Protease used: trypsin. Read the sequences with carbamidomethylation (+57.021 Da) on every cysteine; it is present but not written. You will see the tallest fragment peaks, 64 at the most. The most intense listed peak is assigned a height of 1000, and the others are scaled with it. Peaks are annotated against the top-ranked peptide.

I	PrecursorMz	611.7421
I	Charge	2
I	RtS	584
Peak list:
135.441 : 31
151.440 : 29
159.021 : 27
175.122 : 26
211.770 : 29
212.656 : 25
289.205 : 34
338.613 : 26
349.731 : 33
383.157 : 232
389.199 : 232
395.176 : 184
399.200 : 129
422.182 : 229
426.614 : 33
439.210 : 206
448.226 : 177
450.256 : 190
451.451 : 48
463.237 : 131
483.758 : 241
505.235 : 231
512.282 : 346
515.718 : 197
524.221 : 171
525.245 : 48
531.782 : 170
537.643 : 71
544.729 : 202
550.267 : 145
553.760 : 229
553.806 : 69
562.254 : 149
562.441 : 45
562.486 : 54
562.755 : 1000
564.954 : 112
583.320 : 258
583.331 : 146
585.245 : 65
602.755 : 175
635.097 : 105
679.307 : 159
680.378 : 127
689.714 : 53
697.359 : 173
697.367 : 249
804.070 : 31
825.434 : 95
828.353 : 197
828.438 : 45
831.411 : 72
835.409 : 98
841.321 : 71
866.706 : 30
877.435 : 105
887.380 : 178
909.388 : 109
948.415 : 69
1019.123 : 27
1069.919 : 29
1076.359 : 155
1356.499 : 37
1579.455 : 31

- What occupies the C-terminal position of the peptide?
  K (lysine).

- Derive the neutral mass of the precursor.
  1221.470 Da, where the mass equals 2 times (m/z − 1.00728).

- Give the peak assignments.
  562.755 → prec-H3PO4++
512.282 → y4
583.320 → y5
505.235 → y9-H3PO4++
697.359 → y6
1076.359 → b9
399.200 → y3
825.434 → y7
841.321 → b8-H3PO4

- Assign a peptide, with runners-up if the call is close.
  DDS[Phospho]QNAIDHK
Probability: 99%

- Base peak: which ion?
  The peak at m/z 562.755 is prec-H3PO4++: the whole peptide after loss of phosphoric acid.